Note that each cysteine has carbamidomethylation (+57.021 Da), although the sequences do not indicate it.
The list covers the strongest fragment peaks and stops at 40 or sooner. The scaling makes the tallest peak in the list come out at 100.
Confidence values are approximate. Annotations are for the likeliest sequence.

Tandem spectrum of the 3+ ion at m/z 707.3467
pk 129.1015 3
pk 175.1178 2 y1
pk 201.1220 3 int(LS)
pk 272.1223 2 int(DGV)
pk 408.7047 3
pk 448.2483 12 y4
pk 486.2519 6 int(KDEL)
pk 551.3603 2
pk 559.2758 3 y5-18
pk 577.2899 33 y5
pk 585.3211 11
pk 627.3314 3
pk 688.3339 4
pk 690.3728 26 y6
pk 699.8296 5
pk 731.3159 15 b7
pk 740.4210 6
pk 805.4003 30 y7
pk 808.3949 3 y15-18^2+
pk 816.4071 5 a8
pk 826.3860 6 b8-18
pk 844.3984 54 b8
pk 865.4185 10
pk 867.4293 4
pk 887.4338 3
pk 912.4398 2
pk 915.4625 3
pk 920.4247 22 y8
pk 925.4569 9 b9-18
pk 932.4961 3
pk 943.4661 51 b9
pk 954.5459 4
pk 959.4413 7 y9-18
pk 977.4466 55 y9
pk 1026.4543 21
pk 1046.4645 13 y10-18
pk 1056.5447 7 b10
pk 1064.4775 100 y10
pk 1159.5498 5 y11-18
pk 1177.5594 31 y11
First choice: SDGVKDELVLSGN[Deamidated]DIESVSR
Match confidence: near certain
Modified residues: deamidation on N13 | Formula: C87H146N24O37 | Precursor mass error: -4.6 ppm | Bond coverage: 11 of 19 | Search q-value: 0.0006 | Neutral mass: 2119.018 Da

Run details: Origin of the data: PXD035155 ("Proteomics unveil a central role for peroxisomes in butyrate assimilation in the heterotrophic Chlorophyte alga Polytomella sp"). organism=Polytomella sp. SAG 198.80. Sample details: strain: SAG 198.80; material: cells; medium: HAP medium with acetate (1 gC/L); time: exponential growth phase. Protein cleavage by trypsin. MS/MS acquired on Q Exactive HF.